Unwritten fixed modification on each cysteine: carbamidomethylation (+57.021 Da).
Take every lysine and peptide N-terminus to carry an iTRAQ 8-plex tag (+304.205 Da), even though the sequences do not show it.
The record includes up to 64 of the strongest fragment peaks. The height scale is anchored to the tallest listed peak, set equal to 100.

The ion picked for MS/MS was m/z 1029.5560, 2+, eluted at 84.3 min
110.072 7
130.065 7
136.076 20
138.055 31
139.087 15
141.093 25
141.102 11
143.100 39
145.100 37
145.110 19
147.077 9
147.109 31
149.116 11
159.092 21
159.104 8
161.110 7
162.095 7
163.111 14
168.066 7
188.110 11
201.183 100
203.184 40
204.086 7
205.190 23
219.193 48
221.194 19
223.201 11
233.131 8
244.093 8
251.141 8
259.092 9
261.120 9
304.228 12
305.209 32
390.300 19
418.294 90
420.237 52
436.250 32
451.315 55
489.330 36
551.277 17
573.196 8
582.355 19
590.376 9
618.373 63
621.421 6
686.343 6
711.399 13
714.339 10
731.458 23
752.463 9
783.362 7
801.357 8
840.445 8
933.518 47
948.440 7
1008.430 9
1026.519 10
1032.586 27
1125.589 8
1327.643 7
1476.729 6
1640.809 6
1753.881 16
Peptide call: LAEISDVWEEMK (confidence 99%)
Molecular formula: C78[13C]14H148N20[15N]2O28S
Monoisotopic mass: 2057.0965 Da
Cleavages seen: 10 of 11
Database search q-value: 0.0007
Source protein: Spectrin beta chain, non-erythrocytic 1 (SPTBN1, Q01082)
Protein positions: 1037-1048
Measured neutral mass: 2057.097 Da
Peaks accounted for:
110.072 7 ?
130.065 7 ?
136.076 20 ?
138.055 31 ?
139.087 15 ?
141.093 25 ?
141.102 11 ?
143.100 39 ?
145.100 37 ?
145.110 19 ?
147.077 9 ?
147.109 31 ?
149.116 11 ?
159.092 21 imm(W)
159.104 8 ?
161.110 7 ?
162.095 7 ?
163.111 14 ?
168.066 7 ?
188.110 11 ?
201.183 100 ?
203.184 40 ?
204.086 7 ?
205.190 23 ?
219.193 48 ?
221.194 19 ?
223.201 11 ?
233.131 8 ?
244.093 8 ?
251.141 8 ?
259.092 9 ?
261.120 9 ?
304.228 12 ?
305.209 32 cleaved tag
390.300 19 a1
418.294 90 b1
420.237 52 ?
436.250 32 ?
451.315 55 y1
489.330 36 b2
551.277 17 ?
573.196 8 ?
582.355 19 y2
590.376 9 a3
618.373 63 b3
621.421 6 ?
686.343 6 ?
711.399 13 y3
714.339 10 ?
731.458 23 b4
752.463 9 ?
783.362 7 ?
801.357 8 ?
840.445 8 y4
933.518 47 b6
948.440 7 ?
1008.430 9 ?
1026.519 10 y5
1032.586 27 b7
1125.589 8 y6
1327.643 7 y8
1476.729 6 b10
1640.809 6 y11
1753.881 16 ?
Probably co-isolated: DMYSFLEDMGLK (2+, m/z 1029.03): b2 551.277, y3 621.421, b3 714.339, y4 752.463, b5 948.440

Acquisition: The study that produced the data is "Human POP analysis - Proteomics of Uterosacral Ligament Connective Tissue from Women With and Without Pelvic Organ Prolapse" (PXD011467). The biological source of the sample is Homo sapiens. Sample details: material: uterosacral ligament connective tissue. The enzyme used for digestion was trypsin. Note that the instrument was Q Exactive.